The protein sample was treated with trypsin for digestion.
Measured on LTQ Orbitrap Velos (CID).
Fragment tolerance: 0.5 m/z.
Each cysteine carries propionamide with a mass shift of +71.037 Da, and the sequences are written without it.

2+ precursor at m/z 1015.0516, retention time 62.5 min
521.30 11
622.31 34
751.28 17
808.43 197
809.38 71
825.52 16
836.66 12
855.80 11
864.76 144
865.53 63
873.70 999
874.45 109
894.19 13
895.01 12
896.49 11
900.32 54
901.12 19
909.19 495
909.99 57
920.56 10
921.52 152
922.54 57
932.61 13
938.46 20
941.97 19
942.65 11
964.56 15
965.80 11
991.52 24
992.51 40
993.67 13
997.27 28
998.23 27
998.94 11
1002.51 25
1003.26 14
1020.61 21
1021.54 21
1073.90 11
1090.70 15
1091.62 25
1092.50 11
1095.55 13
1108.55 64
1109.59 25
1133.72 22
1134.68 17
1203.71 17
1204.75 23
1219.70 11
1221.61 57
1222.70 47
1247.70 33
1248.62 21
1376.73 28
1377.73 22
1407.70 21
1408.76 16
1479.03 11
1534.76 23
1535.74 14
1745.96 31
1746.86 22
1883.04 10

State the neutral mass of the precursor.
The neutral mass is 2028.089 Da, from (m/z − 1.00728) × 2.

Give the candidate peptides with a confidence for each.
VLAPNGTENLVIGETFNIK
Probability correct: 99%
Other candidates: none close

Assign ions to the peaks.
873.70: y16 2+
909.19: y17 2+
808.43: y7
921.52: y8
864.76: y16-H2O 2+
809.38: y7 isotope
1108.55: b11
922.54: y8 isotope
1221.61: b12
1222.70: b12 isotope
992.51: b10-NH3
622.31: y5
1247.70: y11
1745.96: y16
1376.73: y12
1091.62: b11-NH3
1109.59: b11 isotope
1002.51: y9-H2O
991.52: b10-H2O
1204.75: b12-NH3
1534.76: y14
1377.73: y12 isotope
1746.86: y16 isotope
1133.72: y10
1407.70: b14
1020.61: y9
1248.62: y11 isotope
1203.71: b12-H2O
1134.68: y10 isotope
1408.76: b14 isotope
1535.74: y14 isotope
993.67: b10-NH3 isotope
1092.50: b11-NH3 isotope
521.30: y4

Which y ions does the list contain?
y4, y5, y7, y8, y9, y10, y11, y12, y14, y16 and y17.

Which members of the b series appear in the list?
b11, b12 and b14.